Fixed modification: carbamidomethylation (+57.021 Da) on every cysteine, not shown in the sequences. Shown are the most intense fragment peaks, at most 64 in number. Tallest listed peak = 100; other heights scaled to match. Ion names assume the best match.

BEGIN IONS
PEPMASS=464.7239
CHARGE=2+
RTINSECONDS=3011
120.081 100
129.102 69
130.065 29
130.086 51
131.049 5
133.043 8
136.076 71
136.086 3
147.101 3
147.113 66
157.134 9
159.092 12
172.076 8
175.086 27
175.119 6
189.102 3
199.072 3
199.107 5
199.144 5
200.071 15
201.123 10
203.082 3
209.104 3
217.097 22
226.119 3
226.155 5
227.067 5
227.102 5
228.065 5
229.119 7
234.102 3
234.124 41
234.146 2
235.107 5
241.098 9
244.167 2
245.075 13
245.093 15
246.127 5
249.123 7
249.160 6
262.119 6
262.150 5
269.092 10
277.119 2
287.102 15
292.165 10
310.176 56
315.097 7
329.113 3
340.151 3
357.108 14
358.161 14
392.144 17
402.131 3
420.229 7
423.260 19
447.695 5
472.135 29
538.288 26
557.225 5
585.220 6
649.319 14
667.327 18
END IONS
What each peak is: {"imm. F": 120.081, "y1-H2O": 129.102, "y1-NH3": 130.086, "imm. Y": 136.076, "y1": 147.113, "internal-DL-CO": 201.123, "internal-ED-H2O": 227.067, "internal-DL": 229.119, "a2": 234.124, "internal-ED": 245.075, "b2-NH3": 245.093, "internal-FE-CO": 249.123, "b2": 262.119, "internal-FE": 277.119, "y2-H2O": 292.165, "y2": 310.176, "internal-EDL-H2O": 340.151, "internal-EDL": 358.161, "internal-FED": 392.144, "y3": 423.260, "y4": 538.288, "y5-H2O": 649.319, "y5": 667.327}
Interpretation: NFEDLYK
How sure: 99%
Runners-up: none found
Mods: none
Elemental formula: C43H61N9O14
Monoisotopic mass: 927.4338 Da
Mass error: -0.6 ppm
Matched intensity: 66%
Backbone bonds with an ion: 5 of 6
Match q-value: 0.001
Source protein: Transcription elongation factor GreA (greA, Q73J81)
Protein positions: 29-35
Organism: Treponema denticola
Order not fixed by the main ion series: N1-F2

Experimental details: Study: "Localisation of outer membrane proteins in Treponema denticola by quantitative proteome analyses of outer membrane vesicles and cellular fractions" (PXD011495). The sample originates from Treponema denticola ATCC 35405. Digestion of the proteins employed trypsin. Mass spectrometer: Q Exactive.